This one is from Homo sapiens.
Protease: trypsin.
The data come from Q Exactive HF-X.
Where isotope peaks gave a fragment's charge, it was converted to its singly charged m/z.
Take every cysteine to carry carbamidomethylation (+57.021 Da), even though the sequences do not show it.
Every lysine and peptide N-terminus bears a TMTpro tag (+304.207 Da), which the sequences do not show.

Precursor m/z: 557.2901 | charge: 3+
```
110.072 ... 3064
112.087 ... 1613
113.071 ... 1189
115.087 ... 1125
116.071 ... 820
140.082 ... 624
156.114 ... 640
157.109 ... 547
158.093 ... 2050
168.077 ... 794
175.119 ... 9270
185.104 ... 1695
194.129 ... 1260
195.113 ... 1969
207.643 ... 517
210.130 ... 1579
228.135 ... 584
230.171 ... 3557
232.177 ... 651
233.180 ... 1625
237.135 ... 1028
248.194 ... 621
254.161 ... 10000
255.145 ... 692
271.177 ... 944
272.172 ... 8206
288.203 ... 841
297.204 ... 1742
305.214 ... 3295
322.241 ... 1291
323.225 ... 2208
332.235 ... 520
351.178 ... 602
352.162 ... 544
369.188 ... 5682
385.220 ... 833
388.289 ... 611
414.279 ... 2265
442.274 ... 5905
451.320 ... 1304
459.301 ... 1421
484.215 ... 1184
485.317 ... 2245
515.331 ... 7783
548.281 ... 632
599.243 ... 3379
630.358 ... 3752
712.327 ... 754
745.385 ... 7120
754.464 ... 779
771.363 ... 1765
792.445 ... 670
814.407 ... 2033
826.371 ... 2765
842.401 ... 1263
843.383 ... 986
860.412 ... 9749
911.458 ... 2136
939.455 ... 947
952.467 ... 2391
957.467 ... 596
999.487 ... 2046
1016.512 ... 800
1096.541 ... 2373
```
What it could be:
1) HDPRDDDLNLR [0.99]
Intensity explained: 62%
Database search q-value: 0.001
Source protein: Collagen alpha-2(VI) chain (COL6A2, P12110)
Location: 735-745
Precursor neutral mass: 1668.848 Da
Annotated peaks: PR internal at 254.16; y7 at 860.41; y1 at 175.12; y4 at 515.33; y6 at 745.39; b1 at 442.27; DPR internal at 369.19; y5 at 630.36; PRDDD internal at 599.24; tag ion at 305.21; H immonium at 110.07; y9-17 at 1096.54; a1 at 414.28; y1-17 at 158.09; y8-17 at 999.49; R-17 immonium at 112.09; y7-18 at 842.40; DPRD internal at 484.22; y7-17 at 843.38; y2-17 at 271.18; y2 at 288.20; y3-17 at 385.22; y8 at 1016.51; PRDDDL internal at 712.33; b4-18 at 792.45; y9-18^2+ at 548.28; LN internal at 228.14; y1-18 at 157.11